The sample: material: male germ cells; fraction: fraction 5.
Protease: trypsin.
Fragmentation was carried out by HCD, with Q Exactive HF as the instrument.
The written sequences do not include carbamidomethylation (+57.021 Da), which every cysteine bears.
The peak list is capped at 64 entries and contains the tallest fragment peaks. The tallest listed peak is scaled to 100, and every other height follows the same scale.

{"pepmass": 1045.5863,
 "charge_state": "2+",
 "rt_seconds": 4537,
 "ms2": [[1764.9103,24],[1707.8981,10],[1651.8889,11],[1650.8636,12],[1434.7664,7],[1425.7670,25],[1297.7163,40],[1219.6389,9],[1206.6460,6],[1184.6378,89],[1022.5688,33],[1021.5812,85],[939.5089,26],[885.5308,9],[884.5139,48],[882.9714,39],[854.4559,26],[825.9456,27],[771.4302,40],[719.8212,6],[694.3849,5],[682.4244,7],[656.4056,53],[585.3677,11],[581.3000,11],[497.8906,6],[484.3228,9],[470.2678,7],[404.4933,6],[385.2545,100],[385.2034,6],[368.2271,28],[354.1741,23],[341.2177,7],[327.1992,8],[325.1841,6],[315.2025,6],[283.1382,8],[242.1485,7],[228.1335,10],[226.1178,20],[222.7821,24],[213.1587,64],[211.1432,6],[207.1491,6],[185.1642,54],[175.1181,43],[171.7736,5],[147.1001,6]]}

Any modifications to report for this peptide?
Nope.

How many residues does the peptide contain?
Peptide length = 19 residues.

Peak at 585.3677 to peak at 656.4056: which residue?
A residue mass of 71.0371, that of alanine (A), matches the observed gap of 71.0379.

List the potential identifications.
LVIGGPQQLYHLDATVPLR (confidence 99%)

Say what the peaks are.
385.2545 y3
1184.6378 y10
1021.5812 y9
213.1587 b2
185.1642 a2
656.4056 y6
884.5139 y8
175.1181 y1
771.4302 y7
1297.7163 y11
882.9714 y16++
368.2271 y3-NH3
825.9456 y14++
939.5089 y17++
854.4559 y15++
1425.7670 y12
1764.9103 y16
354.1741 int. PQQ
226.1178 int. PQ
1650.8636 y14
585.3677 y5
1707.8981 y15
228.1335 int. IGG
484.3228 y4
283.1382 int. GPQ
327.1992 int. VIGG
1434.7664 b13
242.1485 int. QL
211.1432 int. PL
1206.6460 b11
325.1841 int. IGGP

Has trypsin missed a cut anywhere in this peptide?
No, none.

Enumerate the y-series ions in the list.
y1, y3, y4, y5, y6, y7, y8, y9, y10, y11, y12, y14, y15, y16 and y17.